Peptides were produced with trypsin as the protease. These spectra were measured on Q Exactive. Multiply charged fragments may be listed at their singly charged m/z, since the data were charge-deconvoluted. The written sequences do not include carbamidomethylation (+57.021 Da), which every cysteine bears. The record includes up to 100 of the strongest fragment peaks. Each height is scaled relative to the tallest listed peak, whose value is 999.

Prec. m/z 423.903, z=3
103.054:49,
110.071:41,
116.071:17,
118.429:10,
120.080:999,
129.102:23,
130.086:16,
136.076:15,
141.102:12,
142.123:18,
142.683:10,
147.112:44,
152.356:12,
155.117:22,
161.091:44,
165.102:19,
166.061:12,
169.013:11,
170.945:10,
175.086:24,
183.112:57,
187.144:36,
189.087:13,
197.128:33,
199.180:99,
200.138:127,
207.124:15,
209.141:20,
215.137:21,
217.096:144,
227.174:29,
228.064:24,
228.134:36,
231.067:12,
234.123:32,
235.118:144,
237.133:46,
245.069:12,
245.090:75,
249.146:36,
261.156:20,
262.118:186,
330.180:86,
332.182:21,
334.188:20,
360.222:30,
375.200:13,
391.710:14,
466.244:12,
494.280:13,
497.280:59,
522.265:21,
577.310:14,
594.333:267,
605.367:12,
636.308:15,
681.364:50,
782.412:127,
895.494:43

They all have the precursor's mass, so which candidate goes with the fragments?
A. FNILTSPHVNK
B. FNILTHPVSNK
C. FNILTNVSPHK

Which one? A, FNILTSPHVNK.

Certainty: 0.99
Interpreted peaks: 110.071 = Imm-H, 120.080 = Imm-F, 129.102 = y1-H2O, 130.086 = y1-NH3, 147.112 = y1, 161.091 = int(TS-CO), 187.144 = int(LT-CO), 189.087 = int(TS), 197.128 = int(LT-H2O), 199.180 = int(IL-CO), 200.138 = int(NI-CO), 207.124 = int(PH-CO), 209.141 = int(HV-CO), 215.137 = int(LT), 227.174 = int(IL), 228.134 = int(NI), 234.123 = a2, 235.118 = int(PH), 237.133 = int(HV), 245.090 = b2-NH3, 249.146 = y4++, 261.156 = y2, 262.118 = b2, 332.182 = y6-H2O++, 334.188 = int(PHV), 360.222 = y3, 375.200 = b3, 391.710 = y7++, 497.280 = y4, 577.310 = y5-NH3, 594.333 = y5, 681.364 = y6, 782.412 = y7, 895.494 = y8